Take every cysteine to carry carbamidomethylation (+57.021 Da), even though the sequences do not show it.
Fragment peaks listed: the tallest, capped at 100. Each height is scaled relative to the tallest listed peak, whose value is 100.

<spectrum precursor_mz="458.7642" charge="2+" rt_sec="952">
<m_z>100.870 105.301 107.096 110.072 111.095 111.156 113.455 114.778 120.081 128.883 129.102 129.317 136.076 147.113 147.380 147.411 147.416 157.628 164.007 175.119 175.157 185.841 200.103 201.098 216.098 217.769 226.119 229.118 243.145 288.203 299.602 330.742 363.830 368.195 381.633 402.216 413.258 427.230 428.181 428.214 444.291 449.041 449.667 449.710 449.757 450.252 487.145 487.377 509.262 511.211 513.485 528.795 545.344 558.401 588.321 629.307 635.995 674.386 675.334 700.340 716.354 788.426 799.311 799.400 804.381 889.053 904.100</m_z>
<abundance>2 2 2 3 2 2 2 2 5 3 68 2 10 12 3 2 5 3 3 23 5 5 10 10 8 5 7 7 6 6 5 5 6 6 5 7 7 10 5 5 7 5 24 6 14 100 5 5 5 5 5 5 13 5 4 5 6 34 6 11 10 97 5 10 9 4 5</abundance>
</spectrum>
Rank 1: KNETGVLR, probability 0.99
PTMs: none
Calculated monoisotopic mass: 915.5138 Da
Order not shown by the fragments: G5-V6
Fragment annotation:
y1: 175.119
y2: 288.203
y4: 444.291
y5: 545.344
y6: 674.386
y7: 788.426
b2: 243.145
b2-NH3: 226.119
precursor-H2O^2+: 449.757
precursor-NH3^2+: 450.252

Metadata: Sample details: run type: standard. Acquired with HCD fragmentation. The sample consists of synthetic peptides.